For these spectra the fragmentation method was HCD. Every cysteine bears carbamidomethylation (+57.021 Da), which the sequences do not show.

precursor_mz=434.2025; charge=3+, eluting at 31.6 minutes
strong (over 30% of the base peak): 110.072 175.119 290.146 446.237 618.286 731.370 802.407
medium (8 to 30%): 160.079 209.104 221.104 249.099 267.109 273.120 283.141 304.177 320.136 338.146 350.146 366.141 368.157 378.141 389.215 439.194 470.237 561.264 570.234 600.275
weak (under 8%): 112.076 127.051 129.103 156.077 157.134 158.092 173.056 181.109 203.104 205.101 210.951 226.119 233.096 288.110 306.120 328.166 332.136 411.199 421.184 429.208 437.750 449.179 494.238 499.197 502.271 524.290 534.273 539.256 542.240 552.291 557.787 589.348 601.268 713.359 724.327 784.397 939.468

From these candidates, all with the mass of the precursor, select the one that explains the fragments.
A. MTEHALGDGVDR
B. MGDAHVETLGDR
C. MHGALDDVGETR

A fits best. Matched b and y ions: 13 for A, 3 for B and 1 for C.

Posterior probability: 0.99
Ions assigned: [(446.237, "y4"), (618.286, "y6"), (175.119, "y1"), (731.370, "y7"), (802.407, "y8"), (110.072, "imm. H"), (290.146, "y2"), (209.104, "int. HA"), (368.157, "int. TEH"), (249.099, "int. EH-H2O"), (439.194, "int. TEHA"), (470.237, "y9^2"), (267.109, "int. EH"), (561.264, "y5"), (350.146, "int. TEH-H2O"), (320.136, "int. EHA-H2O"), (273.120, "y2-NH3"), (338.146, "int. EHA"), (570.234, "b5"), (600.275, "y6-H2O"), (389.215, "y3"), (181.109, "int. HA-CO"), (205.101, "a2"), (713.359, "y7-H2O"), (939.468, "y9"), (499.197, "b4"), (784.397, "y8-H2O"), (158.092, "y1-NH3"), (542.240, "a5"), (173.056, "int. GD"), (233.096, "b2"), (429.208, "y4-NH3")]